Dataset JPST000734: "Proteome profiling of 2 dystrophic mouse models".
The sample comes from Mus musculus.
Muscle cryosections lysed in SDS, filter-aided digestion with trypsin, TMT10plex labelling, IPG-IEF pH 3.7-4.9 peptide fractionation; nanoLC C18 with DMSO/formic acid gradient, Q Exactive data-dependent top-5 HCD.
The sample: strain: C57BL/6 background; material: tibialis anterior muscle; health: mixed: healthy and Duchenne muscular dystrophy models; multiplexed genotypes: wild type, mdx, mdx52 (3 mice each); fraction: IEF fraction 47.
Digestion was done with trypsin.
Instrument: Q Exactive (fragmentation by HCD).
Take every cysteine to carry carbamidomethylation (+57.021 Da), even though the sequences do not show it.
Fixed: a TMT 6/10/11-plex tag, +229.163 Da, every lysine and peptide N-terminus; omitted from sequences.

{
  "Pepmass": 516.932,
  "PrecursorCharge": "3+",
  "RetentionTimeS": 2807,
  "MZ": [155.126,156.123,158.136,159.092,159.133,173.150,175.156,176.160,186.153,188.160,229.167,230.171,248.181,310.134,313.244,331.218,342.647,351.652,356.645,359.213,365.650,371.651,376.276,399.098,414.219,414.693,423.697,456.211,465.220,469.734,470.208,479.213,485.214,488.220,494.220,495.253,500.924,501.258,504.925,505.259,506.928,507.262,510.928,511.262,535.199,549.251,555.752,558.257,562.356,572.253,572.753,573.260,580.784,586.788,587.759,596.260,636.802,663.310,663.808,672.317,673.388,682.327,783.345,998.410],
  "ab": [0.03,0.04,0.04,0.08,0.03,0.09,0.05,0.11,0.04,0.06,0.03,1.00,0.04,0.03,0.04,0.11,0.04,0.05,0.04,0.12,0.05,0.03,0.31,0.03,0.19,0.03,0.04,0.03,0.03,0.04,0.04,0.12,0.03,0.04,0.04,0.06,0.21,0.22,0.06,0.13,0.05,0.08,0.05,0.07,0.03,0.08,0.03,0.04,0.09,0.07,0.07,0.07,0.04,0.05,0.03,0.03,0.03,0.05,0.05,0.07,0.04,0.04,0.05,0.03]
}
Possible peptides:
1. ESFEVQWK with a calcium ion in place of two protons (+37.947 Da) (unlocalised) (doubtful, 25%)
2. something unlisted (leaning, 75%)
Measured neutral mass: 1547.774 Da
Assignments:
| m/z | ion |
|---|---|
| 159.092 | imm. W |
| 230.171 | tag ion |
| 331.218 | a1 |
| 359.213 | b1 |
| 376.276 | y1 |
| 469.734 | y5-H2O^2+ |
| 510.928 | parent-H2O^3+ |
| 511.262 | parent-NH3^3+ |
| 562.356 | y2 |
| 586.788 | y7-H2O^2+ |
| 673.388 | y3-NH3 |